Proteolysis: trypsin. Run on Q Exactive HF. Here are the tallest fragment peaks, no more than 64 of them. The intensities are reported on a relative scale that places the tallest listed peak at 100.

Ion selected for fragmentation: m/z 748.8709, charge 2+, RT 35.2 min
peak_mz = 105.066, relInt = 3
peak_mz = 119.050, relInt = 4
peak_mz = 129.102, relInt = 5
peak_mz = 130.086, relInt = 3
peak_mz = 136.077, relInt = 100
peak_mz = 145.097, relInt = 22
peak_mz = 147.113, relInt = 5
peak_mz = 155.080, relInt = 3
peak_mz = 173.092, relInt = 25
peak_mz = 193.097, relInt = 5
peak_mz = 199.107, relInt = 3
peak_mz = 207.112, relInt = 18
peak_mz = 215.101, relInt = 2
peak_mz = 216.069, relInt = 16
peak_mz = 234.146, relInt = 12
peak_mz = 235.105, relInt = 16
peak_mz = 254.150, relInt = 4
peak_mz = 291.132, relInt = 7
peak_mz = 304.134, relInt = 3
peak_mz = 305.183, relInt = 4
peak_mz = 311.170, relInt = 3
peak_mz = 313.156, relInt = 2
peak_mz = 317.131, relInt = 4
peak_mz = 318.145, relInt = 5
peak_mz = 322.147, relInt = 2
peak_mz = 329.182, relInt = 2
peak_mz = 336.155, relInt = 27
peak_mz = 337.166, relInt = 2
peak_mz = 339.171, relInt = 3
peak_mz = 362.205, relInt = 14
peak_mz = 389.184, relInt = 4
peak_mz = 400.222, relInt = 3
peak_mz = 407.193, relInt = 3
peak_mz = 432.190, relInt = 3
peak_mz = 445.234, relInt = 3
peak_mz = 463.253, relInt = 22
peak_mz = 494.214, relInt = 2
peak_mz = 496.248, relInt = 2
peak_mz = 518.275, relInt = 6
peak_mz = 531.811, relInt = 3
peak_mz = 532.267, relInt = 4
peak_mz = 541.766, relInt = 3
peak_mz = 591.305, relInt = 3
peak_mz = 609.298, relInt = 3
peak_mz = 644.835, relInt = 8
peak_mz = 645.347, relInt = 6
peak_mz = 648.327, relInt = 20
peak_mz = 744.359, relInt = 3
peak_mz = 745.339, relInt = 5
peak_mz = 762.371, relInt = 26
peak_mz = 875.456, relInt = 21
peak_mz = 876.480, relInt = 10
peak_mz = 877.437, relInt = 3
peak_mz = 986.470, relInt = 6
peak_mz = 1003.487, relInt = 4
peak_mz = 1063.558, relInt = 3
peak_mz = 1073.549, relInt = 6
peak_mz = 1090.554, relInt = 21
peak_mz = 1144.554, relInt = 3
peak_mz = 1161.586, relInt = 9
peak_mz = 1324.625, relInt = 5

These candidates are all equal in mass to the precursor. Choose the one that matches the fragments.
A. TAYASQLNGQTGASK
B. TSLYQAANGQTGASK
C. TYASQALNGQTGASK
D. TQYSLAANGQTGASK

(A)
Matched b and y ions by option: 15 for A, 8 for B, 11 for C and 8 for D.

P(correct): 99%
Peak identities: y1-H2O = 129.102; y1-NH3 = 130.086; Y immonium = 136.077; a2 = 145.097; y1 = 147.113; b2-H2O = 155.080; b2 = 173.092; y2 = 234.146; y3 = 305.183; int. SQL-H2O = 311.170; b3-H2O = 318.145; int. SQL = 329.182; b3 = 336.155; y4 = 362.205; b4-H2O = 389.184; int. ASQL = 400.222; b4 = 407.193; y5-H2O = 445.234; y5 = 463.253; y6 = 591.305; y7 = 648.327; y8-H2O = 744.359; y8-NH3 = 745.339; y8 = 762.371; y9 = 875.456; y11 = 1090.554; y12-NH3 = 1144.554; y12 = 1161.586; y13 = 1324.625